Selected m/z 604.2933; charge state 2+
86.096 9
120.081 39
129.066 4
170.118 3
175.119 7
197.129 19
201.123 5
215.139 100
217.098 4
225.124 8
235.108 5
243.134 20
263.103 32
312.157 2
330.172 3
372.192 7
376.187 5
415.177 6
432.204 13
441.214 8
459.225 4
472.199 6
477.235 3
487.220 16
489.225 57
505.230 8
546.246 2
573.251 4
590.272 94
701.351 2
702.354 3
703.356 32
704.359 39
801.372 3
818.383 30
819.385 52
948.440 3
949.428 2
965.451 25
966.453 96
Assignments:
  86.10 imm. L/I
  120.08 imm. F
  175.12 y1
  215.14 a2
  225.12 b2-H2O
  235.11 FD-CO internal
  243.13 b2
  263.10 FD internal
  372.19 b3-H2O
  376.19 IFD internal
  415.18 y3-NH3
  432.20 y3
  472.20 y4-NH3
  477.24 a4
  487.22 b4-H2O
  489.23 y4
  505.23 b4
  573.25 y5-NH3
  590.27 y5
  701.35 b6-H2O
  703.36 y6
  818.38 y7
  965.45 y8
Ranked matches:
- EIFDITGPC(+57.02)R - almost certain, 99%
Modified residues: carbamidomethylation on C9 | Formula: C52H82N14O17S | Precursor error: +1.4 ppm | Intensity explained: 68%

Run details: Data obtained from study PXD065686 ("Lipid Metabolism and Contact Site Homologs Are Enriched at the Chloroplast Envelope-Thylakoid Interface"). The sample material stems from Lathyrus oleraceus. Enzymatic digestion was performed using trypsin. Acquisition was done on Orbitrap Eclipse.